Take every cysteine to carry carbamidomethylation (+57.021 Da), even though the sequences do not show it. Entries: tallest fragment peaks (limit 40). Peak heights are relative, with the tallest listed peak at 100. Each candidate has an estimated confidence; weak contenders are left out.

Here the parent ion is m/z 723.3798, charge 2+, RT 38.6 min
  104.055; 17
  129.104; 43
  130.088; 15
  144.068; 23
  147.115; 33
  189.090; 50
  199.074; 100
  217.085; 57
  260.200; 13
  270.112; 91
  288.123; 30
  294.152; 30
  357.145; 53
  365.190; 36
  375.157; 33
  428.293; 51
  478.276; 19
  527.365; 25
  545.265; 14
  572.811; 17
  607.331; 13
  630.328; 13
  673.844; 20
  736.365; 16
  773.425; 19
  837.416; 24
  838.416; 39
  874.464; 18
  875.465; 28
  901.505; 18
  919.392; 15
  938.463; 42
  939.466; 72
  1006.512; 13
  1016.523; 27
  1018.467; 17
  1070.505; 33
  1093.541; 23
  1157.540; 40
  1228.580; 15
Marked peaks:
y1+	147.115
y2+	260.200
y4+	428.293
y5+	527.365
y10+	1016.523
y11++	572.811
y12++	630.328
y13++	673.844
b5+	545.265
b9+	919.392
b10+	1018.467
y1-H2O+	129.104
y1-NH3+	130.088
imm(M)	104.055
Likeliest peptide: VSDKDGAMDVPAIK
Conf.: 99%
Next best: none
Elemental formula: C61H104N16O22S
Explained intensity: 25%
Cleavages seen: 9 of 13
Organism: Carnobacterium maltaromaticum
Probably co-isolated: DTASMTTEELAM(ox)K (2+), giving b2+ 217.085, b3+ 288.123, y2+ 294.152, y3+ 365.190, b4+ 375.157, y4+ 478.276, y6+ 736.365, y7+ 837.416, y8+ 938.463

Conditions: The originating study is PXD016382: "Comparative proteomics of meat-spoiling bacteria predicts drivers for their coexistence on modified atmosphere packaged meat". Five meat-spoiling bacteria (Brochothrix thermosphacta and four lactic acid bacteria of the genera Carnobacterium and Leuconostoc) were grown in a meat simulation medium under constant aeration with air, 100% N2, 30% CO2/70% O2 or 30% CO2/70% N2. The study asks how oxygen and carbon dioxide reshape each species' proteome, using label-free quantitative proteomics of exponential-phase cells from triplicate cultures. Recorded for this sample: material: bacterial cells; medium: meat simulation medium; time: exponential growth phase. Cleaved with trypsin. Acquisition: HCD on Q Exactive HF-X.